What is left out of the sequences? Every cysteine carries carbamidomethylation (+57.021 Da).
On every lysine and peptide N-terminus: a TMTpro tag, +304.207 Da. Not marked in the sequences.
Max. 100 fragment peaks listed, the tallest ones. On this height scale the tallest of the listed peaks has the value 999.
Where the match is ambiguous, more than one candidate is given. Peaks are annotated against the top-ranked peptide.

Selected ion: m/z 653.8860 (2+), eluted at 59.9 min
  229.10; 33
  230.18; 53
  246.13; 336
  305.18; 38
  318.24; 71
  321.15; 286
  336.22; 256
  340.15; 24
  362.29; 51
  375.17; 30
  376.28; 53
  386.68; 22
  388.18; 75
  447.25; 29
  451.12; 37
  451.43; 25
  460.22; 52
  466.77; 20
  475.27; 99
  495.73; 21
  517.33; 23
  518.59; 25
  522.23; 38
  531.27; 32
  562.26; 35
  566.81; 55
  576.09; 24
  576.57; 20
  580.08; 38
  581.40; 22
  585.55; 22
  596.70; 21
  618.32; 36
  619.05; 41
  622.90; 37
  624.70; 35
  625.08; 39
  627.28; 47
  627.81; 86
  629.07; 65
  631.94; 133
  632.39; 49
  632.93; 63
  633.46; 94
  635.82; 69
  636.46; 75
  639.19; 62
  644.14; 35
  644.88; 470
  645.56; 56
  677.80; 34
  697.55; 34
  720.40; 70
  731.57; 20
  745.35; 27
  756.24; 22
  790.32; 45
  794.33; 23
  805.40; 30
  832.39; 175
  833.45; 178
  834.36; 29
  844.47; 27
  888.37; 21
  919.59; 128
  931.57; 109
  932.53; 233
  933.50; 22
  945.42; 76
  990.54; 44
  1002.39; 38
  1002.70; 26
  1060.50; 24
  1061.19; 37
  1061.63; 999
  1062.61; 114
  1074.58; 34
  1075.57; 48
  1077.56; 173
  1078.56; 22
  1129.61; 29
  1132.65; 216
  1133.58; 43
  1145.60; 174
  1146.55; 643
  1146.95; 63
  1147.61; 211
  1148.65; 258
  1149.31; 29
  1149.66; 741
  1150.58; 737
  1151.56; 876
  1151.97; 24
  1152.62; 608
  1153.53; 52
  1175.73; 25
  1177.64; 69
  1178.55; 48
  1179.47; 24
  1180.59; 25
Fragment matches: b8+ = 1061.63, precursor-H2O++ = 644.88, y2+ = 246.13, b7+ = 932.53, b9+ = 1132.65, b6+ = 833.45, y8+ = 832.39, b8+ M+1 = 1062.61, b2+ = 475.27, y9+ = 945.42, b5+ = 720.40, b1+ = 362.29, y6-NH3+ = 627.28, b9+ M+1 = 1133.58, b3+ = 562.26, y2-NH3+ = 229.10, y3+ = 375.17, a2+ = 447.25, b6+ M+1 = 834.36, y7+ = 745.35, b7+ M+1 = 933.50
Interpretation: GLSTGLVEAR (prob. 99%)
Molecular formula: C50[13C]7H100N14[15N]2O18 | Monoisotopic mass: 1305.7577 Da | Precursor mass error: -0.2 ppm | Matched intensity: 30% | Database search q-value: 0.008 | Stretches of unproven order: T4-G5

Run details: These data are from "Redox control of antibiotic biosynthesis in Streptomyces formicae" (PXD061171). This sample is of Streptomyces formicae origin. Conditions of this sample: material: whole-cell biomass; medium: SFM agar; time: 5 days growth. Digestion protease: trypsin. For these measurements the instrument was Orbitrap Eclipse and fragmentation was done by CID. Low-resolution MS/MS; allow 0.5 m/z on fragment masses.